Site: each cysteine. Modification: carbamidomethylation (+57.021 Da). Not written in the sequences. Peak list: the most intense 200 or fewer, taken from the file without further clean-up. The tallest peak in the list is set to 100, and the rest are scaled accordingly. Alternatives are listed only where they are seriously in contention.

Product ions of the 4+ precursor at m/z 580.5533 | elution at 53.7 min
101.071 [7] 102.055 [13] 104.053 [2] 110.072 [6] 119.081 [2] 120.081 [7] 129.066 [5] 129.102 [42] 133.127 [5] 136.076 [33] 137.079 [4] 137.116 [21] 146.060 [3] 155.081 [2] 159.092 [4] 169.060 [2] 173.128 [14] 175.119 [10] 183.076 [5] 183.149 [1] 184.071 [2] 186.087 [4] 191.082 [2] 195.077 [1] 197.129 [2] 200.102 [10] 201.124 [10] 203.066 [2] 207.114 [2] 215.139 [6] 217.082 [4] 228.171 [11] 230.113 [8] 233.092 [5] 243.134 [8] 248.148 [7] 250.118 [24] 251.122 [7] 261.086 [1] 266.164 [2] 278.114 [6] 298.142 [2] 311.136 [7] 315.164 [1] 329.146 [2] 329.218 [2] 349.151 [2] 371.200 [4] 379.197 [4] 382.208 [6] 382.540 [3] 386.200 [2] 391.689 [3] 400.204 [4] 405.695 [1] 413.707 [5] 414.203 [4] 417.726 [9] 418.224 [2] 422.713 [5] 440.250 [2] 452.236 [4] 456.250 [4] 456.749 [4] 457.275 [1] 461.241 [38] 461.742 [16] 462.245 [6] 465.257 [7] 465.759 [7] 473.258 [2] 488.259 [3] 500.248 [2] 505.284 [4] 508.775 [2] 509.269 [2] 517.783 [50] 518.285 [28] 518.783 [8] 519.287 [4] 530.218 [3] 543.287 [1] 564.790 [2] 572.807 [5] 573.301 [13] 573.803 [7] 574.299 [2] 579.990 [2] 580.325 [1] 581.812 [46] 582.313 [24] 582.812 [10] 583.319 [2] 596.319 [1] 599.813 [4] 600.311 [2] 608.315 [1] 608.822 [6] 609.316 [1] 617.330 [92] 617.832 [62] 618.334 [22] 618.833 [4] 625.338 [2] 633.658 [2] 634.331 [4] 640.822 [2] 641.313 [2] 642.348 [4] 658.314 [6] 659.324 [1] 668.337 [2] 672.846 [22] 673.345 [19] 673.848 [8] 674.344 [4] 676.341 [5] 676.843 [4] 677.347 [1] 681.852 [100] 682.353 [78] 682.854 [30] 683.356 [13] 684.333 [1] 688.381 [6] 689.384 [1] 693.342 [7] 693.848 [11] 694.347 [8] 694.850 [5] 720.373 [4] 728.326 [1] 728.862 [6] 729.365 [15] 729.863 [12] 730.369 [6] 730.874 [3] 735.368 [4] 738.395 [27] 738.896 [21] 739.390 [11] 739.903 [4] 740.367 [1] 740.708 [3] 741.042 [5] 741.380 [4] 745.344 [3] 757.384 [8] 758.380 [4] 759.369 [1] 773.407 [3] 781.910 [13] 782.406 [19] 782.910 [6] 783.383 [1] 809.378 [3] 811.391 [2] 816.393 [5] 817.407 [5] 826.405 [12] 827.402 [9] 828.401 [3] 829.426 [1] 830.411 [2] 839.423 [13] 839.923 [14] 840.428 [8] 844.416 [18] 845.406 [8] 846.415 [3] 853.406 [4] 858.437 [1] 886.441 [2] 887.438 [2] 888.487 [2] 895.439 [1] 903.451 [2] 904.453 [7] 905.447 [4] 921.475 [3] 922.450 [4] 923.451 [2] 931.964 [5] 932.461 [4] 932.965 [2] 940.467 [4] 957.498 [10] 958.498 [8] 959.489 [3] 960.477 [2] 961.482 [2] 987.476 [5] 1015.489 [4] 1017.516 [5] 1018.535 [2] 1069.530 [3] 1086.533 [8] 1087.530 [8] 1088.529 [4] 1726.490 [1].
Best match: VKTQGQDSLEAQLSSLESSRR
Confidence: 99%
Calculated mass: 2318.1826 Da
Matched intensity: 64%
Backbone bonds with an ion: 16 of 20
Organism: Homo sapiens
Observed mass: 2318.184 Da
Identified fragments: 175.12 [y1], 505.28 [y4], 634.33 [y5], 417.73 [y7 2+], 921.48 [y8], 461.24 [y8 2+], 517.78 [y9 2+], 617.33 [y11 2+], 681.85 [y12 2+], 738.40 [y13 2+], 781.91 [y14 2+], 839.42 [y15 2+], 903.45 [y16 2+], 931.96 [y17 2+], 740.71 [y20 3+], 228.17 [b2], 329.22 [b3], 457.28 [b4], 757.38 [b7], 379.20 [b7 2+], 844.42 [b8], 422.71 [b8 2+], 957.50 [b9], 1086.53 [b10], 488.26 [y4-NH3], 904.45 [y8-NH3], 452.24 [y8-H2O 2+], 508.78 [y9-H2O 2+], 509.27 [y9-NH3 2+], 572.81 [y10-H2O 2+], 573.30 [y10-NH3 2+], 608.82 [y11-NH3 2+], 672.85 [y12-H2O 2+], 830.41 [y15-H2O 2+], 987.48 [y18-NH3 2+], 440.25 [b4-NH3], 826.41 [b8-H2O], 413.71 [b8-H2O 2+], 940.47 [b9-NH3], 173.13 [internal SL-CO], 186.09 [internal QG], 200.10 [internal AQ], 201.12 [internal SL], 203.07 [internal DS], 215.14 [internal LE-CO], 217.08 [internal ES], 230.11 [internal TQ], 243.13 [internal LE], 311.14 [internal EAQ-H2O], 329.15 [internal EAQ], 101.07 [immonium Q], 102.06 [immonium E], 418.22 [y7 2+ isotope], 461.74 [y8 2+ isotope], 462.25 [y8 2+ 2nd isotope], 518.29 [y9 2+ isotope], 518.78 [y9 2+ 2nd isotope], 519.29 [y9 2+ 3rd isotope], 573.80 [y10-NH3 2+ isotope], 574.30 [y10-NH3 2+ 2nd isotope], 617.83 [y11 2+ isotope], 618.33 [y11 2+ 2nd isotope], 618.83 [y11 2+ 3rd isotope], 673.35 [y12-H2O 2+ isotope], 673.85 [y12-H2O 2+ 2nd isotope], 674.34 [y12-H2O 2+ 3rd isotope], 682.35 [y12 2+ isotope], 682.85 [y12 2+ 2nd isotope], 683.36 [y12 2+ 3rd isotope], 738.90 [y13 2+ isotope], 741.04 [y20 3+ isotope], 741.38 [y20 3+ 2nd isotope], 782.41 [y14 2+ isotope], 782.91 [y14 2+ 2nd isotope], 827.40 [b8-H2O isotope], 828.40 [b8-H2O 2nd isotope], 839.92 [y15 2+ isotope], 840.43 [y15 2+ 2nd isotope], 932.46 [y17 2+ isotope], 932.97 [y17 2+ 2nd isotope], 958.50 [b9 isotope], 1087.53 [b10 isotope], 1088.53 [b10 2nd isotope]

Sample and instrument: The origin of the sample is Homo sapiens. The sample: extract: whole proteome; method: triplex SILAC (light/medium/heavy), basic reversed-phase fractionation, Q Exactive; silac mix: light DMSO, medium lenalidomide 1 uM, heavy lenalidomide 10 uM; fraction: 02. Protein cleavage by trypsin. Fragmentation: HCD.